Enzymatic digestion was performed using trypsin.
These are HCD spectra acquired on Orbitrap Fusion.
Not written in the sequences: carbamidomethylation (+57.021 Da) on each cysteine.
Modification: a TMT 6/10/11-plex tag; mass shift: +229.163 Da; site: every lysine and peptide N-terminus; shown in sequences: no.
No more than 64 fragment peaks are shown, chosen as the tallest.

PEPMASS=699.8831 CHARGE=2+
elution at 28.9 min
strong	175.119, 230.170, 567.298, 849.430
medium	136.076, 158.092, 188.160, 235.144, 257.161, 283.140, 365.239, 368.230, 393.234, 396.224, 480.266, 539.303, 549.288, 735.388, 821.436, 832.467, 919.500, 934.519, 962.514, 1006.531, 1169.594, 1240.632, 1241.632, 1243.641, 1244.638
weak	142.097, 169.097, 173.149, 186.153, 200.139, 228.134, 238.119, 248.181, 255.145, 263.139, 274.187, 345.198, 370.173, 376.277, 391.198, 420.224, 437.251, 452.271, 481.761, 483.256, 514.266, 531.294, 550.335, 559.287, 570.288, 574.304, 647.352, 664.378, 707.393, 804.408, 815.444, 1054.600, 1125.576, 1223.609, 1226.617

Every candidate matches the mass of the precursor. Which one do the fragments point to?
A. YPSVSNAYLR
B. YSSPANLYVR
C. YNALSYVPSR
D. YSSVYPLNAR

B
How many b and y ions does each candidate match? 3 for A, 15 for B, 4 for C and 7 for D.

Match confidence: high
Assigned peaks: 175.12 = y1, 274.19 = y2, 437.25 = y3, 550.34 = y4, 664.38 = y5, 832.47 = y7, 919.50 = y8, 1006.53 = y9, 393.23 = b1, 480.27 = b2, 567.30 = b3, 735.39 = b5, 849.43 = b6, 962.51 = b7, 1125.58 = b8, 158.09 = y1-NH3, 257.16 = y2-NH3, 420.22 = y3-NH3, 647.35 = y5-NH3, 815.44 = y7-NH3, 549.29 = b3-H2O, 365.24 = a1, 452.27 = a2, 539.30 = a3, 707.39 = a5, 821.44 = a6, 934.52 = a7, 169.10 = int. PA, 200.14 = int. NL-CO, 228.13 = int. NL, 235.14 = int. YV-CO, 263.14 = int. YV, 283.14 = int. PAN, 370.17 = int. SPAN, 391.20 = int. NLY, 396.22 = int. PANL, 559.29 = int. PANLY, 136.08 = Y immonium, 230.17 = tag ion